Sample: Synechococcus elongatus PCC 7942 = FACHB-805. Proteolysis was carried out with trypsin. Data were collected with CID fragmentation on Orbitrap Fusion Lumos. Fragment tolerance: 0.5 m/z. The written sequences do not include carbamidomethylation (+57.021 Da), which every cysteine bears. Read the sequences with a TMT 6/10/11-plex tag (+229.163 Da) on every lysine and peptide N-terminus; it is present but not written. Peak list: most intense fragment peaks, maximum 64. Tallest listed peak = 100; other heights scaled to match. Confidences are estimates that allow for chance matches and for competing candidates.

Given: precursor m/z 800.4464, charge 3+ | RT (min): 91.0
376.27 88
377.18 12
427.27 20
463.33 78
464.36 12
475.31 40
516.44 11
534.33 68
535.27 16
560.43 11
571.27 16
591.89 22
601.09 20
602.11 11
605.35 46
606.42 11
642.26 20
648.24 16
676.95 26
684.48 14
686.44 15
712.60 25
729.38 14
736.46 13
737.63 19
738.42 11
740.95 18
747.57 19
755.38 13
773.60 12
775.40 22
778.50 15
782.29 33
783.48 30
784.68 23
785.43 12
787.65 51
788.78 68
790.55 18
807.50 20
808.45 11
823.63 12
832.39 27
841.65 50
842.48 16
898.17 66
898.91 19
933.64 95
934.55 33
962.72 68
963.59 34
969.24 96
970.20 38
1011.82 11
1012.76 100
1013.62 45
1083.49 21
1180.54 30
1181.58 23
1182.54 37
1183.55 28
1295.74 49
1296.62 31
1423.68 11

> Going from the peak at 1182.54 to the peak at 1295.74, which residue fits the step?
Gap 113.20: leucine or isoleucine (L/I), residue mass 113.08.

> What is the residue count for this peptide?
Peptide length = 20 residues.

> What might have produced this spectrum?
SFDYDLLVIGAGSGGLAASK, probability 99%

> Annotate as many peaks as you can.
* 376.27 = y(1)
* 377.18 = y(1) M+1
* 463.33 = y(2)
* 534.33 = y(3)
* 535.27 = y(3) M+1
* 605.35 = y(4)
* 606.42 = y(4) M+1
* 676.95 = b(10) 2+
* 712.60 = b(11) 2+
* 740.95 = b(12) 2+
* 775.40 = y(6)
* 832.39 = y(7)
* 841.65 = b(15) 2+
* 898.17 = b(16) 2+
* 933.64 = b(17) 2+
* 969.24 = b(18) 2+
* 1012.76 = b(19) 2+
* 1083.49 = b(7)
* 1182.54 = b(8)
* 1183.55 = b(8) M+1
* 1295.74 = b(9)
* 1296.62 = b(9) M+1
* 1423.68 = b(11)

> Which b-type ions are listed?
b7, b8, b9, b10, b11, b12, b15, b16, b17, b18 and b19.

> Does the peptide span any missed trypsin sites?
No site was missed.

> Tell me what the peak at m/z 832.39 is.
The ion at m/z 832.39 is y(7), corresponding to the last 7 residues (GGLAASK), charge 1+.

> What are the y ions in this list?
y1, y2, y3, y4, y6 and y7.